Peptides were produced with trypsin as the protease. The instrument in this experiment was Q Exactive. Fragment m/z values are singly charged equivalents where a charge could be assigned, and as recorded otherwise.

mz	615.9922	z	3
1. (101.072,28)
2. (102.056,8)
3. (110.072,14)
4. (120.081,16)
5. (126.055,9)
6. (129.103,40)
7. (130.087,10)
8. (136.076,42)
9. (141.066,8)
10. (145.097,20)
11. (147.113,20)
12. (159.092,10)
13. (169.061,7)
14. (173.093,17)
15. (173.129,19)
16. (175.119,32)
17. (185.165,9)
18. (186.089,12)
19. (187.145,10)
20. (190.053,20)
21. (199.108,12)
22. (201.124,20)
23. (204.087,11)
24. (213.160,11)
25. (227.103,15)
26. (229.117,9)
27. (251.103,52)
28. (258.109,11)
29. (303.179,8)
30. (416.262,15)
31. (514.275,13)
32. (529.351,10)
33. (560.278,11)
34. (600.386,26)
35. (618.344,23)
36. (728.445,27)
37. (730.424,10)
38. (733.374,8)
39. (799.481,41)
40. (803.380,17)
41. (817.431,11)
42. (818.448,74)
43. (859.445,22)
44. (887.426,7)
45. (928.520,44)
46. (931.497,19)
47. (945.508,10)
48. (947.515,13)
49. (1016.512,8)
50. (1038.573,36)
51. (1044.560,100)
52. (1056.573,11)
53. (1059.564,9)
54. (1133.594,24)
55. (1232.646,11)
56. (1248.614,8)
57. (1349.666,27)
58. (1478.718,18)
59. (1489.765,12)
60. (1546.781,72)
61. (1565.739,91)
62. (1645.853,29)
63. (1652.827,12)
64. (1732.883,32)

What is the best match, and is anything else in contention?
ISVGSTELQANKDVTQR (0.99)

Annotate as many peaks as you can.
* 175.119 = y1
* 303.179 = y2
* 931.497 = y8
* 1059.564 = y9
* 1489.765 = y13
* 1546.781 = y14
* 1645.853 = y15
* 1732.883 = y16
* 201.124 = b2
* 173.129 = a2
* 101.072 = immonium Q
* 102.056 = immonium E

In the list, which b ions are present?
b2.

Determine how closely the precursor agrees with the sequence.
The calculated m/z is 615.9937, so the error is -2.4 ppm.

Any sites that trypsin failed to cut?
1, on the C-terminal side of K12.